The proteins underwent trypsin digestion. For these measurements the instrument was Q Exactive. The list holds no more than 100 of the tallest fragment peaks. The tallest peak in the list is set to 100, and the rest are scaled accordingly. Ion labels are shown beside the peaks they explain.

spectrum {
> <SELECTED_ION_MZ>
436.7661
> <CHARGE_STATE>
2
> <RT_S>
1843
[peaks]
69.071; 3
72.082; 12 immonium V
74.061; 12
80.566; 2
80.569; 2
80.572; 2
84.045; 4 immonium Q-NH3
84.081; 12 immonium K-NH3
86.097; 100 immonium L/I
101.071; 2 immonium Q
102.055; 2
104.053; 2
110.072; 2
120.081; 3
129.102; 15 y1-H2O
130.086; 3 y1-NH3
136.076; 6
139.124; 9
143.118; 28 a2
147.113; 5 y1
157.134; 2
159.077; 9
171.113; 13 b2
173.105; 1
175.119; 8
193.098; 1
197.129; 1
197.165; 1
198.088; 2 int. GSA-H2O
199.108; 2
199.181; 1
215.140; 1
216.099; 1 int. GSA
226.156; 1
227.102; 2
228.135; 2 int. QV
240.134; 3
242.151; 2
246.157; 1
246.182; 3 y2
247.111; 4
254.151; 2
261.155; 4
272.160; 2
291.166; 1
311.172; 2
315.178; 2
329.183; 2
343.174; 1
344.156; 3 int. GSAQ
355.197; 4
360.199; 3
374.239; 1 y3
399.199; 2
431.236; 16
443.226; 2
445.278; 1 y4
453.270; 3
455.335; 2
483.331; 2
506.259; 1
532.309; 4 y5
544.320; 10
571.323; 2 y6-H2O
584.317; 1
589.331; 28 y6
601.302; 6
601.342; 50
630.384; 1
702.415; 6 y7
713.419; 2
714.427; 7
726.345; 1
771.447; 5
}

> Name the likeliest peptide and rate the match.
- GLIGSAQVK, confident
Likely also present: TGLGLANAR, 2+, precursor 436.75. Ions: b2 (159.077); y1 (175.119); y2 (246.157); b3 (272.160); b4 (329.183); y3 (360.199); y4 (431.236); y5 (544.320); y6 (601.342); y7 (714.427); y8 (771.447)